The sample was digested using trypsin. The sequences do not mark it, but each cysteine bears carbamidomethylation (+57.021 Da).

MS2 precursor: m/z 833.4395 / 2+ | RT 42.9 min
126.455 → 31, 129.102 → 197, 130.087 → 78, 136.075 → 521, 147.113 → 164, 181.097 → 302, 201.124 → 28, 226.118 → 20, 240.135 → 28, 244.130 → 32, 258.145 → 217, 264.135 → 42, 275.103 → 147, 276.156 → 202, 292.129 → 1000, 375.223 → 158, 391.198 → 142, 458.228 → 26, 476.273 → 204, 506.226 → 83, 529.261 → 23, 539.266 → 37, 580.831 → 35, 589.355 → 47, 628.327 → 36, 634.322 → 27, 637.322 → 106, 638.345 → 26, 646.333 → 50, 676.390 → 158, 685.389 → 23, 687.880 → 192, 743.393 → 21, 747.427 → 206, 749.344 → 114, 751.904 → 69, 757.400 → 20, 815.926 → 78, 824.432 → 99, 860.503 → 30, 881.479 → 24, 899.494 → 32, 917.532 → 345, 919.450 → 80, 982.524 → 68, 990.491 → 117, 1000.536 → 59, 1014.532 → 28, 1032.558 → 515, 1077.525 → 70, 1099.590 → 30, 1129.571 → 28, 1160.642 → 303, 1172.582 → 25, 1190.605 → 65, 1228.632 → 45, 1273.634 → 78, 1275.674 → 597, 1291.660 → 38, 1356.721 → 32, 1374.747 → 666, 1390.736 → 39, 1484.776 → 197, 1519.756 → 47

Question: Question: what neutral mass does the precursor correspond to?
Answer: Applying (m/z − 1.00728) × 2 yields 1664.864 Da.

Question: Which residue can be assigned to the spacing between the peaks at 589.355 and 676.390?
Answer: The distance between the peaks is 87.035, which fits the residue mass of serine (S), 87.032.

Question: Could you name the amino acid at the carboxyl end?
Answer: That is lysine (K).

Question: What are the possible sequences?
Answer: YQVDKDGLASLTVEK
Probability: 99%
Other possibilities: none found

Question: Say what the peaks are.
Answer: b2 292.129 | y13 1374.747 | y12 1275.674 | Imm-Y 136.075 | y10 1032.558 | y9 917.532 | y11 1160.642 | y2-H2O 258.145 | y7 747.427 | y4 476.273 | y2 276.156 | y1-H2O 129.102 | y13 2+ 687.880 | y1 147.113 | y3 375.223 | y6 676.390 | b2-NH3 275.103 | b3 391.198 | b9 990.491 | b6 749.344 | b12-H2O 2+ 637.322 | precursor-H2O 2+ 824.432 | b4 506.226 | b8 919.450 | y1-NH3 130.087 | b12-H2O 1273.634 | b10 1077.525 | y14 2+ 751.904 | b11 1190.605 | b12 2+ 646.333 | y5 589.355 | b14 1519.756 | a2 264.135 | b13 1390.736 | b12 1291.660 | b10 2+ 539.266 | y11 2+ 580.831 | y13-H2O 1356.721 | int DK 244.130 | y8 860.503 | int SL 201.124 | b5 634.322 | y12 2+ 638.345 | int VDKD 458.228 | b11-H2O 1172.582 | y14-NH3 2+ 743.393

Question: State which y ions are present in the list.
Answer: y1, y2, y3, y4, y5, y6, y7, y8, y9, y10, y11, y12, y13 and y14.

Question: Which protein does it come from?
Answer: Uncharacterized protein (SMACR_03939, A0A8S9A350), residues 236 to 250.

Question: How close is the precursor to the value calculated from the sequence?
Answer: With a calculated m/z of 833.4383, the error comes to +1.4 ppm.

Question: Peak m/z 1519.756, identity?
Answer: Peak at m/z 1519.756, assigned b14: the first 14 residues (YQVDKDGLASLTVE), charge 1+.